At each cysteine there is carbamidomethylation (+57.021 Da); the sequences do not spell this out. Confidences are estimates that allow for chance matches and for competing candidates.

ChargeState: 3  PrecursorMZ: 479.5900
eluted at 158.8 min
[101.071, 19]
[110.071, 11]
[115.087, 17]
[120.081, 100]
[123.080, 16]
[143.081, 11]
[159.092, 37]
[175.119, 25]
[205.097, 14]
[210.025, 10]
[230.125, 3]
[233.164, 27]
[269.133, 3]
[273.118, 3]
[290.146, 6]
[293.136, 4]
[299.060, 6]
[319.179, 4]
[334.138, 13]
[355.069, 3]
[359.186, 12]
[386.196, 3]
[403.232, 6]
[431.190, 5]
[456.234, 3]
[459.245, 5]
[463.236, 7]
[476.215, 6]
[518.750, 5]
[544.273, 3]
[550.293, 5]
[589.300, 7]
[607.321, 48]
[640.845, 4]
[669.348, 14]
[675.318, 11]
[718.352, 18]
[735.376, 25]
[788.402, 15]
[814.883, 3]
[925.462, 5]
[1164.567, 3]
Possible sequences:
  AAGFEIIQGFLDR (very strong, 99%)
Modified residues: none
Matched intensity: 61%
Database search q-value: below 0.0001
Protein match: Phenylalanine--tRNA ligase beta subunit (fars-3, Q19713)
Species: Caenorhabditis elegans
Peak assignments: immonium Q (101.071); a2 (115.087); immonium F (120.081); b2 (143.081); y1 (175.119); GF internal (205.097); y2-17 (273.118); y2 (290.146); GFE internal (334.138); y6-18^2 (359.186); y3 (403.232); b5 (476.215); y4 (550.293); b6 (589.300); y5 (607.321); y6-17 (718.352); y6 (735.376)

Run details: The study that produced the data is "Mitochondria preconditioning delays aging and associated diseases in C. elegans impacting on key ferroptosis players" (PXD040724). The sample analysed here came from Caenorhabditis elegans. Proteins were digested with trypsin. MS used: Q Exactive.